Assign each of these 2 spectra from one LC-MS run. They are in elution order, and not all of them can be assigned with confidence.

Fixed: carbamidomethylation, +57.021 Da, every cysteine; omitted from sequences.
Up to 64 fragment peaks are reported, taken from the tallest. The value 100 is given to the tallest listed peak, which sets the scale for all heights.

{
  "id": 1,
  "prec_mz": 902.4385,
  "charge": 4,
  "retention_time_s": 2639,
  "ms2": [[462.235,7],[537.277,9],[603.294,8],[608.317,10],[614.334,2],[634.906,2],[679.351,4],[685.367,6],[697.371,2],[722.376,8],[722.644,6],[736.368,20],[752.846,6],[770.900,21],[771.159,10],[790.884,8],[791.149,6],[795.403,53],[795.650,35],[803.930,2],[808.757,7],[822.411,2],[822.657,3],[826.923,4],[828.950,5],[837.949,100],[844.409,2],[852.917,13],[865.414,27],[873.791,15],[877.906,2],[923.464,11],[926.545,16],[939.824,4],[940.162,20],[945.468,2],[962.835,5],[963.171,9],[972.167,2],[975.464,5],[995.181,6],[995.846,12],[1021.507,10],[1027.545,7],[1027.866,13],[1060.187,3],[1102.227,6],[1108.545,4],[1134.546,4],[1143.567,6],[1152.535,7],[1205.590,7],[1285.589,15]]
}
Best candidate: no reliable match

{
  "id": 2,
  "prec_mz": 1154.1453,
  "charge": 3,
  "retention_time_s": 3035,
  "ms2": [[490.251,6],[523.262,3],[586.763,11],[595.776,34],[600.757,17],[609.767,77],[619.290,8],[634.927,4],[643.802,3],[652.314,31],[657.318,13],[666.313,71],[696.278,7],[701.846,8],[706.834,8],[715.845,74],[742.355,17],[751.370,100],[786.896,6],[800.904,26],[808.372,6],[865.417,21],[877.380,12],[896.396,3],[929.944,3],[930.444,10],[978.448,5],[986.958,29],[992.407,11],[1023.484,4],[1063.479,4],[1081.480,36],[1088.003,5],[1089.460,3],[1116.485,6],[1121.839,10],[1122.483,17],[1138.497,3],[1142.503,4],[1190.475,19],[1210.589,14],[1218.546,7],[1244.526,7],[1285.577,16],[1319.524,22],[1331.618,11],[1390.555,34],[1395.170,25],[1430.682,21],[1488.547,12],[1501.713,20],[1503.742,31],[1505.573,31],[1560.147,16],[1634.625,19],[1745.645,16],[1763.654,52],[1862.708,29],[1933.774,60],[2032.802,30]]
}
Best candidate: unknown

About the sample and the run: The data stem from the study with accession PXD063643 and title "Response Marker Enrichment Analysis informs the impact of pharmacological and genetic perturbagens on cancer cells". Species sampled: Homo sapiens. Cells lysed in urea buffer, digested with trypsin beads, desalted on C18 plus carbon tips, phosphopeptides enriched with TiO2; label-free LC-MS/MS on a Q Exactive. The sample: strain: MV4-11; material: acute myeloid leukaemia cell line cells; health: acute myeloid leukaemia; treatment: cytarabine; dose: 2 µM; time: 6 h; extract: phosphopeptide enrichment (TiO2). Digestion enzyme: trypsin. Spectra from Q Exactive.